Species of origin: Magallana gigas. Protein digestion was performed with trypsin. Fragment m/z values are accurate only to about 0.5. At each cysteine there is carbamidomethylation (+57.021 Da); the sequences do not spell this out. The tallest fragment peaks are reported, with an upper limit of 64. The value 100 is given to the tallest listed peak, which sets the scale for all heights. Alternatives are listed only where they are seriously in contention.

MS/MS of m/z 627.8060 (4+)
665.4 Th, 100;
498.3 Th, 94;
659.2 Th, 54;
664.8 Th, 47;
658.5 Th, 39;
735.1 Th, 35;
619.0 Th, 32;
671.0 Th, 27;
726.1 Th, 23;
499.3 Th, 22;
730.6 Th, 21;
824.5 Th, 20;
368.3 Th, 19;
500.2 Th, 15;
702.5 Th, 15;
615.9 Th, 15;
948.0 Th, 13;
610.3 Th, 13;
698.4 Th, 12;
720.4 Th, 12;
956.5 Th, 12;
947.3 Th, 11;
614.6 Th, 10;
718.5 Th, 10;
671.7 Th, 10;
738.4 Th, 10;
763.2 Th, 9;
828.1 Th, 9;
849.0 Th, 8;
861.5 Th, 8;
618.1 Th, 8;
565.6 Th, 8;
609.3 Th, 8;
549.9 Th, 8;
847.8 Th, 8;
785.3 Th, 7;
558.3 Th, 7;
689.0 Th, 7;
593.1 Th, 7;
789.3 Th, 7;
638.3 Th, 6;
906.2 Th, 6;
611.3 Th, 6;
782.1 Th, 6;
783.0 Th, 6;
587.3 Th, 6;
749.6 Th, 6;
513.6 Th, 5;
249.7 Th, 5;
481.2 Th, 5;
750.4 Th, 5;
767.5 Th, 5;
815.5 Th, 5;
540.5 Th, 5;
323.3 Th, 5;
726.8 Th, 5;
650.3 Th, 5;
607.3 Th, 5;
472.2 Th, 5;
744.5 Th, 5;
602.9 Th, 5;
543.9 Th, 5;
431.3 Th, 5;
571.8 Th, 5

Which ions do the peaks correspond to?
498.3,y4
698.4,y6
861.5,y7
718.5,y12++
664.8,y17+++
659.2,b11++
824.5,b14++
956.5,b16++
499.3,y4 isotope

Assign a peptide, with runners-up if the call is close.
1) EMAWSKPGWDECVAYTVPLIR (99%)